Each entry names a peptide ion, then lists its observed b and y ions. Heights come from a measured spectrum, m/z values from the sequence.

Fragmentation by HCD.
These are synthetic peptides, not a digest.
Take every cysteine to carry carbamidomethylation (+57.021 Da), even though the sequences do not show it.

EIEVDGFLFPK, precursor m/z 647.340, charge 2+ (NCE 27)
823.435 → 100.00 y7
1051.546 → 68.99 y9
244.166 → 64.01 y2
922.503 → 52.00 y8
708.408 → 39.99 y6
391.234 → 31.01 y3
243.134 → 29.00 b2
372.177 → 20.00 b3
504.318 → 12.00 y4
147.113 → 6.00 y1
651.386 → 6.00 y5
790.362 → 3.00 b7
461.755 → 2.00 y8^2+
471.245 → 2.00 b4
412.221 → 1.00 y7^2+
582.819 → 1.00 y10^2+
903.446 → 1.00 b8
1050.514 → 1.00 b9

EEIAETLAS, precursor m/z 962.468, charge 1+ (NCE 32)
259.092 → 100.00 b2
372.177 → 71.00 b3
443.214 → 40.99 b4
673.304 → 16.00 b6
572.256 → 11.00 b5
177.087 → 4.00 y2
290.171 → 2.00 y3
391.219 → 2.00 y4
786.388 → 2.00 b7

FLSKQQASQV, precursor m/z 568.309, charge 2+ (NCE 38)
261.160 → 100.00 b2
604.345 → 43.53 b5
118.086 → 37.65 y1
875.458 → 31.76 y8
246.145 → 28.25 y2
732.404 → 21.18 b6
348.192 → 17.65 b3
803.441 → 14.12 b7
333.177 → 12.94 y3
476.287 → 10.59 b4
532.273 → 8.23 y5
788.426 → 8.23 y7
366.706 → 7.06 b6^2+
890.473 → 7.06 b8
402.224 → 4.71 b7^2+
660.331 → 4.71 y6
302.676 → 2.35 b5^2+
988.542 → 2.35 y9
1018.532 → 2.35 b9

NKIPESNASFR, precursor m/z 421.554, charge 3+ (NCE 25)
409.219 → 100.00 y3
480.257 → 87.01 y4
356.229 → 64.99 b3
322.187 → 50.98 y2
681.331 → 40.99 y6
594.299 → 39.99 y5
582.325 → 35.01 b5
454.217 → 34.01 y8^2+
243.145 → 24.00 b2
669.357 → 15.00 b6
175.119 → 14.00 y1
453.282 → 14.00 b4
783.400 → 14.00 b7
510.759 → 11.00 y9^2+
574.807 → 8.00 y10^2+
810.374 → 8.00 y7
291.666 → 7.00 b5^2+
907.427 → 6.00 y8
392.203 → 5.00 b7^2+
240.632 → 2.00 y4^2+
335.182 → 2.00 b6^2+
427.722 → 2.00 b8^2+
341.169 → 1.00 y6^2+

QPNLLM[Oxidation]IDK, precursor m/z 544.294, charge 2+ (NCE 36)
262.140 → 100.00 y2
635.343 → 84.42 y5
522.259 → 68.90 y4
147.113 → 66.65 y1
375.224 → 51.12 y3
862.470 → 24.44 y7
226.119 → 15.55 b2
748.427 → 15.55 y6
480.265 → 4.44 y8^2+

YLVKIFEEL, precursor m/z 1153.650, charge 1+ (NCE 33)
277.155 → 100.00 b2
617.402 → 81.98 b5
376.223 → 36.01 b3
764.471 → 35.01 b6
778.435 → 27.00 y6
504.318 → 25.00 b4
893.513 → 17.00 b7
1022.556 → 15.00 b8
877.503 → 9.00 y7
537.255 → 4.00 y4

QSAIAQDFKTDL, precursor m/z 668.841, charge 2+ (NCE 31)
937.463 → 100.00 y8
287.135 → 77.98 b3
216.098 → 62.99 b2
476.271 → 54.00 y4
738.367 → 45.00 y6
623.340 → 43.99 y5
866.425 → 30.00 y7
1050.547 → 23.00 y9
1121.584 → 21.00 y10
603.293 → 18.01 b11^2+
400.219 → 13.00 b4
132.102 → 11.00 y1
1208.616 → 11.00 y11
247.129 → 9.00 y2
348.177 → 8.00 y3
471.256 → 6.00 b5

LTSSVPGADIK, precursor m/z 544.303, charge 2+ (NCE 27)
600.335 → 100.00 y6
873.468 → 62.99 y9
215.139 → 27.00 b2
974.515 → 13.00 y10
786.436 → 11.00 y8
699.404 → 7.00 y7
260.197 → 6.00 y2
488.271 → 5.00 b5
300.671 → 4.00 y6^2+
147.113 → 2.00 y1
389.203 → 2.00 b4
487.761 → 2.00 y10^2+
503.282 → 2.00 y5
302.171 → 1.00 b3
350.205 → 1.00 y7^2+

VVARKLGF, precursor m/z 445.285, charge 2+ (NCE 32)
691.425 → 100.00 y6
790.493 → 46.00 y7
395.750 → 31.01 y7^2+
166.086 → 22.00 y1
223.108 → 17.00 y2
554.377 → 16.00 b5
199.144 → 15.00 b2
667.461 → 11.00 b6
334.234 → 7.00 b6^2+
346.216 → 6.00 y6^2+
362.745 → 6.00 b7^2+
724.483 → 6.00 b7
620.388 → 5.00 y5
426.282 → 3.00 b4
464.287 → 3.00 y4
336.192 → 1.00 y3

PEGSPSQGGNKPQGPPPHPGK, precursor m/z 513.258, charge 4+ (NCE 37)
371.156 → 100.00 b4
301.187 → 91.99 y3
1011.537 → 52.00 y10
632.352 → 28.00 y6
684.363 → 27.00 y14^2+
227.103 → 21.00 b2
786.426 → 21.00 y8
204.134 → 18.99 y2
729.404 → 17.00 y7
284.124 → 14.00 b3
535.299 → 12.00 y5
555.241 → 10.00 b6
147.113 → 9.00 y1
468.209 → 8.00 b5
506.272 → 5.00 y10^2+
570.320 → 5.00 y11^2+
438.246 → 4.00 y4
655.852 → 4.00 y13^2+
365.206 → 2.00 y7^2+
627.341 → 2.00 y12^2+
748.392 → 2.00 y15^2+
914.484 → 2.00 y9
316.679 → 1.00 y6^2+
791.908 → 1.00 y16^2+